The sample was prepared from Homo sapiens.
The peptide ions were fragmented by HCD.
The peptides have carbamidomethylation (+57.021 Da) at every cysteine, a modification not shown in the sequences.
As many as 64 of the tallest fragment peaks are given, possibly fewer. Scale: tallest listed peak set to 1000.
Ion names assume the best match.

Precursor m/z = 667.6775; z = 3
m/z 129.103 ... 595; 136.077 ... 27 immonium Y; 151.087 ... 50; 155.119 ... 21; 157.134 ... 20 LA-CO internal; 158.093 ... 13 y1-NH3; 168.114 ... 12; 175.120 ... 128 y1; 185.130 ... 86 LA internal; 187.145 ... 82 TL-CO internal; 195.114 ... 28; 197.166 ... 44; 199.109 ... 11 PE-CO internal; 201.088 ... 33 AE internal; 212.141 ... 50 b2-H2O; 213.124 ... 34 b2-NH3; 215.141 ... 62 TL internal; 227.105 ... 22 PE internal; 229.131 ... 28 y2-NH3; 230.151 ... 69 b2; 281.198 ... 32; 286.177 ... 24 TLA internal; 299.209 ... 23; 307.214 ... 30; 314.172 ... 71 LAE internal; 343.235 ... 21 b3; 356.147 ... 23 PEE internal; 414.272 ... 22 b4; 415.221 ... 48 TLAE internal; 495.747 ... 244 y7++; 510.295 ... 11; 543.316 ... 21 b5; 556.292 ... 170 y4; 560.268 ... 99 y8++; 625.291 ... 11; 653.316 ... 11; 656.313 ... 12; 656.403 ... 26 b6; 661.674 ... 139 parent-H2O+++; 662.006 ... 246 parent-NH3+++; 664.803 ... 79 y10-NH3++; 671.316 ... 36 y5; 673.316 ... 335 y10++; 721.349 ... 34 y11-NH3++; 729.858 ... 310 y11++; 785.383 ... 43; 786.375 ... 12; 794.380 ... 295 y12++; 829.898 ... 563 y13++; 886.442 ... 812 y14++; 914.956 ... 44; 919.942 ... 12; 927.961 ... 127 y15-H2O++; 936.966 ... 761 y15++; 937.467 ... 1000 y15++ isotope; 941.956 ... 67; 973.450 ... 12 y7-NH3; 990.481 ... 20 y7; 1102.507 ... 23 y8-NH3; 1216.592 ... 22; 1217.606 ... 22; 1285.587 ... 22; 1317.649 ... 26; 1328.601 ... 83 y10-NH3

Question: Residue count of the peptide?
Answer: Length: 16 residues.

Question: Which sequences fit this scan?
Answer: KTLAELPEEYRDFYAR (near certain)